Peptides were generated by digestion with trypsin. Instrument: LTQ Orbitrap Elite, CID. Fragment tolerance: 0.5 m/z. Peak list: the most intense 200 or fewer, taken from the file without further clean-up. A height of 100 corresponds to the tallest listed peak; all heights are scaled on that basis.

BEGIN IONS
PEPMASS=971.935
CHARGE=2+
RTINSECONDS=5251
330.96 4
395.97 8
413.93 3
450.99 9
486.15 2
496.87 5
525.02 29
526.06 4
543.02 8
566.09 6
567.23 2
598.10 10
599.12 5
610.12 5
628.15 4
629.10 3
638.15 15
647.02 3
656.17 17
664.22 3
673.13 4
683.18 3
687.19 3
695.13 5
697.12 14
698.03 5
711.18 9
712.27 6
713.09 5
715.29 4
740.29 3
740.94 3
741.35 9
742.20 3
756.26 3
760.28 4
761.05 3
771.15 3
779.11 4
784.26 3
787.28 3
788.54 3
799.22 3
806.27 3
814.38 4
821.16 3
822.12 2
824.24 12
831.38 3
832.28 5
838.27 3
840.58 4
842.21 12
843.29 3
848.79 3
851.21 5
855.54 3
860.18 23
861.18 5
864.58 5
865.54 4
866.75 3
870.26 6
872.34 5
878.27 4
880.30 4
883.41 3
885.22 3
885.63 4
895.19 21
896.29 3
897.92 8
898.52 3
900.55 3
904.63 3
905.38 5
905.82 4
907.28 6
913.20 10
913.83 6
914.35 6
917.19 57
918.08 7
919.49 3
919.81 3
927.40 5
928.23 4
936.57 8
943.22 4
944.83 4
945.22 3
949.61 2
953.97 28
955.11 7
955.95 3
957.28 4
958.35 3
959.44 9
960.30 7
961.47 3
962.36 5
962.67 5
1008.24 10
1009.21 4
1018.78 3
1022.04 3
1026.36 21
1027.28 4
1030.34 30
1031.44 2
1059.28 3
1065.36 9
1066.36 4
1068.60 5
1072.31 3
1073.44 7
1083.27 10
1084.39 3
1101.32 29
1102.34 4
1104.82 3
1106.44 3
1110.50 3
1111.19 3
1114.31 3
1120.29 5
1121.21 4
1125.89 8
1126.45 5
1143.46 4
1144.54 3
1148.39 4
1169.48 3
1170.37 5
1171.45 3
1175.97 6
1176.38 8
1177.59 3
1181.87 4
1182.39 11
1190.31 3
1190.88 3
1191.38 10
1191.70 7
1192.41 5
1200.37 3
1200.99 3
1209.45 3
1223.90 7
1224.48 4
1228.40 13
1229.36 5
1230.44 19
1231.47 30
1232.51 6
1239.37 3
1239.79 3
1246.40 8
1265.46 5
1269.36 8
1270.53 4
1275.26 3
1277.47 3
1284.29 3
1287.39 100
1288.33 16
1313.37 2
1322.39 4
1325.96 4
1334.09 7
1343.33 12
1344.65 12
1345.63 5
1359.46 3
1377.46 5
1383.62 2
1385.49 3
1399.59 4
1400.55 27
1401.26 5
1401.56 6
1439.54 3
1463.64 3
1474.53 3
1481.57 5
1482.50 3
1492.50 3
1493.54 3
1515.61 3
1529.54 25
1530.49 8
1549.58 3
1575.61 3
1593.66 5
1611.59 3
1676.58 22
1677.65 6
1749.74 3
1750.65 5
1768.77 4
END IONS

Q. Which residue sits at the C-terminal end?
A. It is arginine (R).

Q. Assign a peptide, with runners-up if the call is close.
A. EHFEIGEALGYMDFER
Certainty: 99%
Close rivals: none close

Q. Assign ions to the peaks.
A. 1287.39: y11, 917.19: y7, 1030.34: y8, 525.02: b4-18, 1101.32: y9, 1400.55: y12, 1529.54: y13, 860.18: y6, 1676.58: y14, 1026.36: b9, 895.19: b8-18, 1230.44: y10, 656.17: b5, 1288.33: y11 isotope, 638.15: b5-18, 697.12: y5, 1228.40: b11-18, 824.24: b7-18, 842.21: b7, 1008.24: b9-18, 1083.27: b10, 913.20: b8, 1065.36: b10-18, 450.99: y3, 1246.40: b11, 1269.36: y11-18, 1530.49: y13 isotope, 395.97: b3-18, 543.02: b4, 918.08: y7 isotope, 566.09: y4, 1677.65: y14 isotope, 1377.46: b12, 695.13: b6-18, 861.18: y6 isotope, 698.03: y5 isotope, 1229.36: b11-18 isotope, 1102.34: y9 isotope, 1009.21: b9-18 isotope, 628.15: a5, 1066.36: b10-18 isotope, 1027.28: b9 isotope, 526.06: b4-18 isotope, 1270.53: y11-18 isotope, 896.29: b8-18 isotope, 1492.50: b13, 1493.54: b13 isotope, 843.29: b7 isotope, 1359.46: b12-18, 1031.44: y8 isotope, 567.23: y4 isotope

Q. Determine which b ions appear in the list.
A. b4, b5, b7, b8, b9, b10, b11, b12 and b13.

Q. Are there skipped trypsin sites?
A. There are none.